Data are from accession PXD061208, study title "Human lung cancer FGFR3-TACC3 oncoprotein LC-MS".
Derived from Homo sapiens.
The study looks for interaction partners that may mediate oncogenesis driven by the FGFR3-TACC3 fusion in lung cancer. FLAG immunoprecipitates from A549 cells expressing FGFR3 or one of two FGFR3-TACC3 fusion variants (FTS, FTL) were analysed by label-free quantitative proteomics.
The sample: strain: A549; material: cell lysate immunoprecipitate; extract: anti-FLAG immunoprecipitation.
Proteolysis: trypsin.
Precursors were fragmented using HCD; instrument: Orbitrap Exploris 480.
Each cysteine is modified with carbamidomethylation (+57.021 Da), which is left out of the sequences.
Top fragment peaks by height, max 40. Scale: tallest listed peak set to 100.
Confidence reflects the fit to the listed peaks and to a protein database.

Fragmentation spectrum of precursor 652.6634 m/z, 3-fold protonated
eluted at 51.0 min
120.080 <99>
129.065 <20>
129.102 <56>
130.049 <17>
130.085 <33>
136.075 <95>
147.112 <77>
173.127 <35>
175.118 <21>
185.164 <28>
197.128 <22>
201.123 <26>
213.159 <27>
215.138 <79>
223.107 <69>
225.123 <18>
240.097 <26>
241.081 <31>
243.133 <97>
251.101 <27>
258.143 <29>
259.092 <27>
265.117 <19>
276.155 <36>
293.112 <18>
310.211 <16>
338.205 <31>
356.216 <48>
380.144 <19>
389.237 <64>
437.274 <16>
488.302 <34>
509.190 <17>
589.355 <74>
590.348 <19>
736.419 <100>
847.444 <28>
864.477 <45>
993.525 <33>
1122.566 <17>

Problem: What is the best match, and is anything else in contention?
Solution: ELLVSYEEEQFTVLEK
Conf.: 99%

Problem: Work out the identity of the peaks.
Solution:
* 147.112 = y_1+
* 276.155 = y_2+
* 389.237 = y_3+
* 488.302 = y_4+
* 589.355 = y_5+
* 736.419 = y_6+
* 864.477 = y_7+
* 993.525 = y_8+
* 1122.566 = y_9+
* 243.133 = b_2+
* 356.216 = b_3+
* 129.102 = y_1-H2O+
* 130.085 = y_1-NH3+
* 258.143 = y_2-H2O+
* 847.444 = y_7-NH3+
* 225.123 = b_2-H2O+
* 338.205 = b_3-H2O+
* 437.274 = b_4-H2O+
* 215.138 = a_2+
* 173.127 = internal-TV-CO
* 185.164 = internal-LV-CO
* 201.123 = internal-TV
* 213.159 = internal-LV
* 223.107 = internal-SY-CO
* 241.081 = internal-EE-H2O
* 251.101 = internal-SY
* 259.092 = internal-EE
* 265.117 = internal-YE-CO
* 293.112 = internal-YE
* 380.144 = internal-SYE
* 120.080 = immonium F
* 136.075 = immonium Y

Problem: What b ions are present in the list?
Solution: b2 and b3.

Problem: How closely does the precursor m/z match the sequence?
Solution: Referenced to the computed m/z of 652.6665, the error is -4.7 ppm.

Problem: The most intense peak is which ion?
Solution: Peak m/z 736.419 -> y_6+: the last 6 residues (FTVLEK), charge 1+.

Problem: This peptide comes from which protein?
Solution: Ribosomal biogenesis protein LAS1L (LAS1L, Q9Y4W2), residues 271 to 286.